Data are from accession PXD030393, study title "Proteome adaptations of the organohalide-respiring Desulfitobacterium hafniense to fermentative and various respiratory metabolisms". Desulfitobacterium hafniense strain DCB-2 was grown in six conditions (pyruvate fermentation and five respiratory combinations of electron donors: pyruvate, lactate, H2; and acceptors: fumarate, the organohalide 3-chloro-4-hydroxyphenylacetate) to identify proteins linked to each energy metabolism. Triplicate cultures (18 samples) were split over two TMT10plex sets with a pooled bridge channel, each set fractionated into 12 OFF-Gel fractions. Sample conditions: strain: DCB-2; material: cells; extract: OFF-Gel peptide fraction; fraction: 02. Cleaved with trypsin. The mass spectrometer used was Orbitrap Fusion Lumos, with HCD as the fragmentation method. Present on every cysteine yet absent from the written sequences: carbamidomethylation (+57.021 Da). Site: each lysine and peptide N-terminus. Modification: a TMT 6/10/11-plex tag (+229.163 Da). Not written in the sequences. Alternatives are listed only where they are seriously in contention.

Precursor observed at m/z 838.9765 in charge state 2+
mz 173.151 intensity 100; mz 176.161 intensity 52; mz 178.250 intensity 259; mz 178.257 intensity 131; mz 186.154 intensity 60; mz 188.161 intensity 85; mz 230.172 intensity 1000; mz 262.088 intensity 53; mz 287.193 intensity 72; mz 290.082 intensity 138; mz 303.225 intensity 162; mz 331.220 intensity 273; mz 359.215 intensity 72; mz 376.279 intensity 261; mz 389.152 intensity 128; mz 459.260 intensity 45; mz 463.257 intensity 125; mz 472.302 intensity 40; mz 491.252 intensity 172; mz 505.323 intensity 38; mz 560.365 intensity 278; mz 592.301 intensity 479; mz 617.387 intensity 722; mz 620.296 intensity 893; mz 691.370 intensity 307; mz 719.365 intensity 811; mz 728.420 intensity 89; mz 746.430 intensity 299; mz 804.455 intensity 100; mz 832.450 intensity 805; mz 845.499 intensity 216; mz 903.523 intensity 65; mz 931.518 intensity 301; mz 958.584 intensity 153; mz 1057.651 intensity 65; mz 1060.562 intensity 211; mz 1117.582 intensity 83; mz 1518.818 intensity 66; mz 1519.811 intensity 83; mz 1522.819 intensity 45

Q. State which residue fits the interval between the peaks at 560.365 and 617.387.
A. gap=57.022; residue=glycine (G); residue mass=57.021

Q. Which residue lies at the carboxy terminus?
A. K = lysine.

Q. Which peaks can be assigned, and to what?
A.
y1 376.279
y3 560.365
y4 617.387
y5 746.430
y6 845.499
y7 958.584
y8 1057.651
b1 331.220
b2 491.252
b3 620.296
b4 719.365
b5 832.450
b6 931.518
b7 1060.562
b8 1117.582
y5-H2O 728.420
a1 303.225
a2 463.257
a3 592.301
a4 691.370
a5 804.455
a6 903.523
int. CE-CO 262.088
int. CE 290.082
int. CEV 389.152
cleaved tag 230.172

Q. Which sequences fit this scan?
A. {"TCEVLVEGPSK": "near certain, 99%"}

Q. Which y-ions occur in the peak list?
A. y1, y3, y4, y5, y6, y7 and y8.

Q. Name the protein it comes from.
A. tRNA-2-methylthio-N(6)-dimethylallyladenosine synthase (miaB, Q24X58), residues 387 to 397.

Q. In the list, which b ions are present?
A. b1, b2, b3, b4, b5, b6, b7 and b8.